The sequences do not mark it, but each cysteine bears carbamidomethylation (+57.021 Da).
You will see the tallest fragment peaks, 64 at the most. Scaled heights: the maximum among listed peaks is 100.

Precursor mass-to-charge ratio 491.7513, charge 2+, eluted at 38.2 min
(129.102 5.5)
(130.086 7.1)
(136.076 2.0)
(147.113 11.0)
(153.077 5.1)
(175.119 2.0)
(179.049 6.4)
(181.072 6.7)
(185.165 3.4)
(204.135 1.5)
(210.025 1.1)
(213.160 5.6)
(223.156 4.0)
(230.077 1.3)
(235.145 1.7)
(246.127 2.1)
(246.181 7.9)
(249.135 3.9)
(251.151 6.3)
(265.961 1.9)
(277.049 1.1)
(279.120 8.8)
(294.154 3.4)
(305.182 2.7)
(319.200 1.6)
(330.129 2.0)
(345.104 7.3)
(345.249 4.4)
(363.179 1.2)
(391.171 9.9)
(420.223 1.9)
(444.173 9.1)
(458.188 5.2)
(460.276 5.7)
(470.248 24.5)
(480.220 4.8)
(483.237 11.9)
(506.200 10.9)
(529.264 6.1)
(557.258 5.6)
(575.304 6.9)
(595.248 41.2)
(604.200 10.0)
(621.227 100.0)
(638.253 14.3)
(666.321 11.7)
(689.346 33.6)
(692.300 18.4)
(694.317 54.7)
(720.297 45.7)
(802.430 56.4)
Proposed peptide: (carb)-HLNDDVVK
Estimated probability: 90%
Modifications: carbamylation on the N-terminus | Calculated mass: 981.4880 Da | Intensity explained: 61% | Backbone bonds with an ion: 7 of 7 | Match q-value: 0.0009
Peaks accounted for:
(129.102 5.5) "y1-H2O"
(130.086 7.1) "y1-NH3"
(136.076 2.0) "unassigned"
(147.113 11.0) "y1"
(153.077 5.1) "a1"
(175.119 2.0) "unassigned"
(179.049 6.4) "unassigned"
(181.072 6.7) "b1"
(185.165 3.4) "unassigned"
(204.135 1.5) "unassigned"
(210.025 1.1) "unassigned"
(213.160 5.6) "unassigned"
(223.156 4.0) "unassigned"
(230.077 1.3) "int(ND)"
(235.145 1.7) "unassigned"
(246.127 2.1) "unassigned"
(246.181 7.9) "y2"
(249.135 3.9) "unassigned"
(251.151 6.3) "unassigned"
(265.961 1.9) "unassigned"
(277.049 1.1) "unassigned"
(279.120 8.8) "unassigned"
(294.154 3.4) "b2"
(305.182 2.7) "unassigned"
(319.200 1.6) "unassigned"
(330.129 2.0) "int(DDV)"
(345.104 7.3) "int(NDD)"
(345.249 4.4) "y3"
(363.179 1.2) "unassigned"
(391.171 9.9) "b3-NH3"
(420.223 1.9) "unassigned"
(444.173 9.1) "int(NDDV)"
(458.188 5.2) "int(LNDD)"
(460.276 5.7) "y4"
(470.248 24.5) "unassigned"
(480.220 4.8) "unassigned"
(483.237 11.9) "p-NH3^2+"
(506.200 10.9) "b4-NH3"
(529.264 6.1) "unassigned"
(557.258 5.6) "unassigned"
(575.304 6.9) "y5"
(595.248 41.2) "unassigned"
(604.200 10.0) "unassigned"
(621.227 100.0) "b5-NH3"
(638.253 14.3) "b5"
(666.321 11.7) "unassigned"
(689.346 33.6) "y6"
(692.300 18.4) "unassigned"
(694.317 54.7) "unassigned"
(720.297 45.7) "b6-NH3"
(802.430 56.4) "y7"

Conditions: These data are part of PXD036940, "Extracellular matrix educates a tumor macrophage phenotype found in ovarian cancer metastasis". The sample is from Homo sapiens. Experimental condition: clinical group: ovarian cancer metastasis; extract: ECM enrichment, urea solubilization, trypsin digest. Protease for the digest: trypsin. What were the spectra measured on? Q Exactive.